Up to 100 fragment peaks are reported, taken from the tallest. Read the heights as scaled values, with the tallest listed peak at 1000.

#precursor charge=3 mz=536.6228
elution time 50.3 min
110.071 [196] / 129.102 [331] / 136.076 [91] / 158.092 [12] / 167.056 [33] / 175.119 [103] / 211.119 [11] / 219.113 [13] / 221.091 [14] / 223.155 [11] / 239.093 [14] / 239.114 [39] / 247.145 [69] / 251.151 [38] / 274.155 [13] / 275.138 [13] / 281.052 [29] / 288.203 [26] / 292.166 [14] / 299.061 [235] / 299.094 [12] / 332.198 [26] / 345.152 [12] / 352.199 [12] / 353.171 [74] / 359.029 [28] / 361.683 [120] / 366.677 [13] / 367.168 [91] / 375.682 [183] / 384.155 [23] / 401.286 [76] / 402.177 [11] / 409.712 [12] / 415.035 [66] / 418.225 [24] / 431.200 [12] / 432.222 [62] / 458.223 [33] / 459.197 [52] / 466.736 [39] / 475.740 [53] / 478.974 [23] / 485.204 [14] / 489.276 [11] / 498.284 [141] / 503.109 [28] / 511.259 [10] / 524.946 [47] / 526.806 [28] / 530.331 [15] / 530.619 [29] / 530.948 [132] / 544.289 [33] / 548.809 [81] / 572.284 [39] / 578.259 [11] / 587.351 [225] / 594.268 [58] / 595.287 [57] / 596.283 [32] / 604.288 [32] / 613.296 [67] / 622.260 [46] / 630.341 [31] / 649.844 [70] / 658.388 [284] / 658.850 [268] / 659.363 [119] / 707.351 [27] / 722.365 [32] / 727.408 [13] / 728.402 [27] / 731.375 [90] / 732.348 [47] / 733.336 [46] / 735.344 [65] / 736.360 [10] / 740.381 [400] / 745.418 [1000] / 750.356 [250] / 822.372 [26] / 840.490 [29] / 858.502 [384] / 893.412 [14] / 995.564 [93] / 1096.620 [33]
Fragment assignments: y(1) +R at 175.119, y(2) +L at 288.203, y(3) +L at 401.286, y(4) +E at 530.331, y(5) +G at 587.351, y(6) +A at 658.388, y(7) +S at 745.418, y(8) +L at 858.502, y(9) +H at 995.564, y(9)++ at 498.284, y(10) +T at 1096.620, y(10)++ at 548.809, y(11)++ +Y at 630.341, y(12)++ +G at 658.850, y(13)++ +Y at 740.381, b(2) +KY at 292.166, b(5) +GYT at 613.296, b(6) +H at 750.356, b(6)++ at 375.682, b(7)++ +L at 432.222, b(8)++ +S at 475.740, b(9)++ +A at 511.259, b(11)++ +GE at 604.288, y(1)-NH3 at 158.092, y(7)-H2O at 727.408, y(8)-H2O at 840.490, y(9)-H2O++ at 489.276, y(12)-H2O++ at 649.844, y(13)-H2O++ at 731.375, b(2)-H2O at 274.155, b(2)-NH3 at 275.138, b(5)-H2O at 595.287, b(6)-H2O at 732.348, b(6)-NH3 at 733.336, b(6)-H2O++ at 366.677, b(6)-NH3++ at 367.168, b(8)-H2O++ at 466.736, a(6) at 722.365, p-H2O+++ at 530.619, p-NH3+++ at 530.948, TH-CO internal at 211.119, YG internal at 221.091, HL-CO internal at 223.155, TH internal at 239.114, HL internal at 251.151, THL internal at 352.199, YGY internal at 384.155, YTH internal at 402.177, GYTH internal at 459.197, YGYT internal at 485.204, imm H at 110.071, imm Y at 136.076
Ranking:
#1 KYGYTHLSAGELLR: firm
PTMs: none | Formula: C73H114N20O21 | Organism: Homo sapiens | Order not shown by the fragments: none

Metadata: Derived from Homo sapiens. Ions fragmented via HCD.